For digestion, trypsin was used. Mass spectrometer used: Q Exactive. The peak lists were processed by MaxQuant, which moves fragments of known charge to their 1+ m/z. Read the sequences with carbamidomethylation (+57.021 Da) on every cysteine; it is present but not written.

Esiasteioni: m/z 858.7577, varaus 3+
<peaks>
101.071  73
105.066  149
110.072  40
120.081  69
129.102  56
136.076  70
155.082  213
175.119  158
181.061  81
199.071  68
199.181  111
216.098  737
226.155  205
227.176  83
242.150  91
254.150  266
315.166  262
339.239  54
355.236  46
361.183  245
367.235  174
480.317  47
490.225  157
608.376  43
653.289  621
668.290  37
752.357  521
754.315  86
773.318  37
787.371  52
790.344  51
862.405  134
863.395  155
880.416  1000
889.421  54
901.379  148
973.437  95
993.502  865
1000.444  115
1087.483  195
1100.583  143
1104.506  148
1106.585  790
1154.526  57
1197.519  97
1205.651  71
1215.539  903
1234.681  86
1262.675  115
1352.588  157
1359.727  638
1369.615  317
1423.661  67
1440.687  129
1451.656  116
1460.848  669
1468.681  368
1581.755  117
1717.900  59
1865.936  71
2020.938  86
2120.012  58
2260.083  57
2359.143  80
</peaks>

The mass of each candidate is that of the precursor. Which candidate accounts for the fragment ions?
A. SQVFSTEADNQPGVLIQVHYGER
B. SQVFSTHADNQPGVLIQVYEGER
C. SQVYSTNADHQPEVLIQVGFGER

B; SQVFSTHADNQPGVLIQVYEGER.

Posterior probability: 0.99
What each peak is:
101.071: immonium Q
110.072: immonium H
120.081: immonium F
136.076: immonium Y
155.082: internal PG
175.119: y1
199.071: b2-NH3
199.181: internal LI-CO
216.098: b2
227.176: internal LI
242.150: internal IQ
254.150: internal PGV
315.166: b3
355.236: internal LIQ
361.183: y3
367.235: internal PGVL
480.317: internal PGVLI
490.225: y4
608.376: internal PGVLIQ
653.289: y5
752.357: y6
787.371: b7
862.405: y7-H2O
863.395: y7-NH3
880.416: y7
973.437: b9
993.502: y8
1087.483: b10
1106.585: y9
1197.519: b11-H2O
1205.651: y10
1215.539: b11
1262.675: y11
1352.588: b13-NH3
1359.727: y12
1369.615: b13
1440.687: a14
1451.656: b14-NH3
1468.681: b14
1581.755: b15
2260.083: y20